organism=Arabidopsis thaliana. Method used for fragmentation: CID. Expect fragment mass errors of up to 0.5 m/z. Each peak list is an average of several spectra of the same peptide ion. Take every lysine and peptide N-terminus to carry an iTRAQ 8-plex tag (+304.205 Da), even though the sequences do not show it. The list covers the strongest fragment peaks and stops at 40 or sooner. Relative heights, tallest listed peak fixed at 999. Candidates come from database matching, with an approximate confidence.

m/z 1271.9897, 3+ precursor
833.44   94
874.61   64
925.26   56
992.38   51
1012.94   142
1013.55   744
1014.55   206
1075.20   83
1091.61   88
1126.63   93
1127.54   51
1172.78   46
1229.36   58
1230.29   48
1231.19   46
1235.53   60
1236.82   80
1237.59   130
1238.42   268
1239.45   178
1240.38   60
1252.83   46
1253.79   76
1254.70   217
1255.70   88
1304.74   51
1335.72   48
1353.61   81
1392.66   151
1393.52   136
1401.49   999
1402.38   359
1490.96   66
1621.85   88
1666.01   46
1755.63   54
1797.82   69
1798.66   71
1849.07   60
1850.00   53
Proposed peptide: TVNNQMVNATLMNIADNPTNVQLPGMYNK
Confidence: 0.90
PTMs: only the fixed ones | Elemental formula: C149[13C]14H269N45[15N]2O51S3 | Calculated monoisotopic mass: 3812.9473 Da | Share of listed intensity explained: 59% | Bonds covered: 9 of 28 | Protein match: Ribulose bisphosphate carboxylase/oxygenase activase, chloroplastic (RCA, P10896) | Protein positions: 244-272 | Species: Arabidopsis thaliana
Assignments:
833.44   94 <y12^2 or a5>
874.61   64 <?>
925.26   56 <b14^2>
992.38   51 <b6>
1012.94   142 <?>
1013.55   744 <y6>
1014.55   206 <y6 isotope>
1075.20   83 <b17^2>
1091.61   88 <b7>
1126.63   93 <y7>
1127.54   51 <y7 isotope>
1172.78   46 <?>
1229.36   58 <?>
1230.29   48 <?>
1231.19   46 <?>
1235.53   60 <?>
1236.82   80 <?>
1237.59   130 <y8-17>
1238.42   268 <?>
1239.45   178 <?>
1240.38   60 <?>
1252.83   46 <?>
1253.79   76 <?>
1254.70   217 <y8>
1255.70   88 <y8 isotope>
1304.74   51 <?>
1335.72   48 <?>
1353.61   81 <?>
1392.66   151 <?>
1393.52   136 <?>
1401.49   999 <b23^2>
1402.38   359 <?>
1490.96   66 <b11>
1621.85   88 <b12>
1666.01   46 <y12>
1755.63   54 <?>
1797.82   69 <?>
1798.66   71 <?>
1849.07   60 <b14>
1850.00   53 <b14 isotope>